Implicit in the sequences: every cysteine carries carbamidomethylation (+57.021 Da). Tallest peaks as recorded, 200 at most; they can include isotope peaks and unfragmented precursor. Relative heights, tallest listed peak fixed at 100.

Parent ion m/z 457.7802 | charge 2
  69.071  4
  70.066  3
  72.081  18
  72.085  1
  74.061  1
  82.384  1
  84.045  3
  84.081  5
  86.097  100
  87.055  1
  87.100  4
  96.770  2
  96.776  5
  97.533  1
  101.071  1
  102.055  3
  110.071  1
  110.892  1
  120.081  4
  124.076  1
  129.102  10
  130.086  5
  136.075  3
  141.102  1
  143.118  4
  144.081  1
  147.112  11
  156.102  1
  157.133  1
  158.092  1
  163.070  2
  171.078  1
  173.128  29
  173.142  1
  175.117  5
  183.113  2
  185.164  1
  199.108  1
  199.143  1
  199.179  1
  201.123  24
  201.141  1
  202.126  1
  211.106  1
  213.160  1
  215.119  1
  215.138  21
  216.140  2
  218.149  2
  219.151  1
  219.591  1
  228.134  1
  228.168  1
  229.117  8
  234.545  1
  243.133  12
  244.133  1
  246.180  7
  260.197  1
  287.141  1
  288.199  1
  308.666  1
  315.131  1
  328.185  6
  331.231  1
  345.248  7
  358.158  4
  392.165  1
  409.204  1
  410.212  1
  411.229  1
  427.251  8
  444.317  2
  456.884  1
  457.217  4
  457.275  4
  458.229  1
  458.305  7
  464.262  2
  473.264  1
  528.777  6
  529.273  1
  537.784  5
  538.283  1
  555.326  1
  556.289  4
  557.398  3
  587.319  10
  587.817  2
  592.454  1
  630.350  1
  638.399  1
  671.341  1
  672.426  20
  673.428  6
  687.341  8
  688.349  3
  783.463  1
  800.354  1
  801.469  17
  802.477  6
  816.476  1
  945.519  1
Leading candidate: IEDLVVVK
Conf.: 99%
PTMs: none
Formula: C42H75N9O13
Calculated monoisotopic mass: 913.5484 Da
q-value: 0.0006
Residues the ladder does not order: none
Peaks accounted for: 147.112 [y1], 246.180 [y2], 345.248 [y3], 444.317 [y4], 557.398 [y5], 672.426 [y6], 801.469 [y7], 243.133 [b2], 358.158 [b3], 129.102 [y1-H2O], 130.086 [y1-NH3], 228.168 [y2-H2O], 783.463 [y7-H2O], 215.138 [a2], 185.164 [LV-CO internal], 199.143 [VV internal], 201.123 [DL-CO internal], 213.160 [LV internal], 229.117 [DL internal], 328.185 [DLV internal], 427.251 [DLVV internal], 72.081 [immonium V], 84.045 [immonium E-H2O], 84.081 [immonium K-NH3], 86.097 [immonium L/I], 102.055 [immonium E], 87.100 [immonium L/I M+1], 202.126 [DL-CO internal M+1], 216.140 [a2 M+1], 244.133 [b2 M+1], 673.428 [y6 M+1], 802.477 [y7 M+1]

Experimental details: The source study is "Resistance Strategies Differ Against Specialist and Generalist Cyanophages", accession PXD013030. Experimental condition: organism: Synechococcus; treatment: cyanophage infection. Proteins were subjected to digestion with trypsin. The instrument was Q Exactive, and the fragmentation method was HCD.